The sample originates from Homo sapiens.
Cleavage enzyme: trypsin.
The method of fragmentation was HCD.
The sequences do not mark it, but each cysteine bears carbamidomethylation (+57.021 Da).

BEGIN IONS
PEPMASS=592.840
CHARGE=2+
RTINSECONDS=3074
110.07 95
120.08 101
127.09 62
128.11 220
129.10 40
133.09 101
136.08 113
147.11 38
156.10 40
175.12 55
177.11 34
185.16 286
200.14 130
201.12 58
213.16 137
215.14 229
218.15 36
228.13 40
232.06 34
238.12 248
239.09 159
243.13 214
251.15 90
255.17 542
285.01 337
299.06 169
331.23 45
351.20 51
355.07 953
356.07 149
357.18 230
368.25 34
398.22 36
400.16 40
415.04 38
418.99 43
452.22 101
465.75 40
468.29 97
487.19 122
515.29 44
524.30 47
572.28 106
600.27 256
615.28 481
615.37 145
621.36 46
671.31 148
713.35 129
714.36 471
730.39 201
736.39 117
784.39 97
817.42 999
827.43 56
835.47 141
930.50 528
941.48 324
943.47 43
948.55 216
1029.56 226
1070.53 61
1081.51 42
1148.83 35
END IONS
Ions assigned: y1 (147.11) | y2 (218.15) | y3 (331.23) | y4 (468.29) | y5 (615.37) | y6 (730.39) | y7 (817.42) | y8 (930.50) | y8^2+ (465.75) | y9 (1029.56) | y9^2+ (515.29) | b1 (156.10) | b2 (255.17) | b3 (368.25) | y1-H2O (129.10) | y2-H2O (200.14) | y2-NH3 (201.12) | y6-NH3 (713.35) | y6-NH3^2+ (357.18) | a1 (128.11) | internal-FHL (398.22) | internal-DFH (400.16) | internal-SDFH (487.19) | imm. H (110.07) | imm. F (120.08)
Peptide: [Acetyl]-IVISDFHLAK
Probability correct: 0.99
Modifications: acetylation on the N-terminus | Formula: C56H89N13O15 | Intensity explained: 40% | Protein match: CaM kinase-like vesicle-associated protein (CAMKV, Q8NCB2) | Protein positions: 162-171 | Organism: Homo sapiens | Precursor neutral mass: 1183.665 Da | Residues the ladder does not order: none